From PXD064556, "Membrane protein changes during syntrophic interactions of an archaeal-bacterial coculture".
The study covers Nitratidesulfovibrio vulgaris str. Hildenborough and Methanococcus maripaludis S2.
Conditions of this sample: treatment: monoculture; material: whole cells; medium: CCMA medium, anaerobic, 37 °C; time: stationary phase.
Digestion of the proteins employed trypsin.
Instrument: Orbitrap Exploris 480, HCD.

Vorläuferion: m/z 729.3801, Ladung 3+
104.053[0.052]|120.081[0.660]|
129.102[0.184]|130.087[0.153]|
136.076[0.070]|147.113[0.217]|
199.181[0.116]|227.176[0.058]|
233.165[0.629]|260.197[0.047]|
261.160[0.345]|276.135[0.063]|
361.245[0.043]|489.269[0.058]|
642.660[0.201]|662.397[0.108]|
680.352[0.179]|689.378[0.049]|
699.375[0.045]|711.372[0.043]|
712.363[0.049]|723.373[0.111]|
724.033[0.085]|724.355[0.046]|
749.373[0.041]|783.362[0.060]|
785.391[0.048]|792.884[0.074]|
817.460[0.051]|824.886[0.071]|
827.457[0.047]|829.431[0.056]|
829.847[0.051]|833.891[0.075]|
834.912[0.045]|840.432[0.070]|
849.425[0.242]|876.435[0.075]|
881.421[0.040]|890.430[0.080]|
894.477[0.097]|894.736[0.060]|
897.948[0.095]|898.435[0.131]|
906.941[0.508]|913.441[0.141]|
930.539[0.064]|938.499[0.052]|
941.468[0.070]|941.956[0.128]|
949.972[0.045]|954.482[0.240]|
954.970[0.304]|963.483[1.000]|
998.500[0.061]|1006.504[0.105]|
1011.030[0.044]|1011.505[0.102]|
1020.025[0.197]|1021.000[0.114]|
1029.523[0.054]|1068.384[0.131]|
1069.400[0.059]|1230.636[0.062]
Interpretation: FLIDINKLFPEEQAETLK and a potassium ion in place of a proton (+37.956 Da), position not fixed by the fragments (uncertain, 45%); else FLIDINKLFPEEQAETIK + a potassium ion in place of a proton (+37.956 Da) (site open) (uncertain, 45%)
These differ only by I and L, which have the same mass.
Annotation (top candidate):
104.053[0.052] [unassigned]|120.081[0.660] [immonium F]|
129.102[0.184] [y(1)-H2O]|130.087[0.153] [y(1)-NH3]|
136.076[0.070] [unassigned]|147.113[0.217] [y(1)]|
199.181[0.116] [LI-CO internal]|227.176[0.058] [LI internal]|
233.165[0.629] [a(2)]|260.197[0.047] [y(2)]|
261.160[0.345] [b(2)]|276.135[0.063] [unassigned]|
361.245[0.043] [y(3)]|489.269[0.058] [b(4)]|
642.660[0.201] [y(16)^3]|662.397[0.108] [unassigned]|
680.352[0.179] [y(17)^3]|689.378[0.049] [y(6)]|
699.375[0.045] [b(6)-NH3]|711.372[0.043] [unassigned]|
712.363[0.049] [unassigned]|723.373[0.111] [p-H2O^3]|
724.033[0.085] [unassigned]|724.355[0.046] [unassigned]|
749.373[0.041] [b(12)^2]|783.362[0.060] [unassigned]|
785.391[0.048] [unassigned]|792.884[0.074] [y(13)^2]|
817.460[0.051] [unassigned]|824.886[0.071] [unassigned]|
827.457[0.047] [b(7)-NH3]|829.431[0.056] [unassigned]|
829.847[0.051] [unassigned]|833.891[0.075] [unassigned]|
834.912[0.045] [unassigned]|840.432[0.070] [y(14)-H2O^2]|
849.425[0.242] [y(14)^2]|876.435[0.075] [unassigned]|
881.421[0.040] [unassigned]|890.430[0.080] [unassigned]|
894.477[0.097] [unassigned]|894.736[0.060] [unassigned]|
897.948[0.095] [y(15)-H2O^2]|898.435[0.131] [y(15)-NH3^2]|
906.941[0.508] [y(15)^2]|913.441[0.141] [b(15)^2]|
930.539[0.064] [unassigned]|938.499[0.052] [unassigned]|
941.468[0.070] [unassigned]|941.956[0.128] [unassigned]|
949.972[0.045] [unassigned]|954.482[0.240] [y(16)-H2O^2]|
954.970[0.304] [b(16)-H2O^2]|963.483[1.000] [y(16)^2]|
998.500[0.061] [unassigned]|1006.504[0.105] [unassigned]|
1011.030[0.044] [y(17)-H2O^2]|1011.505[0.102] [b(17)-H2O^2]|
1020.025[0.197] [y(17)^2]|1021.000[0.114] [unassigned]|
1029.523[0.054] [unassigned]|1068.384[0.131] [unassigned]|
1069.400[0.059] [unassigned]|1230.636[0.062] [unassigned]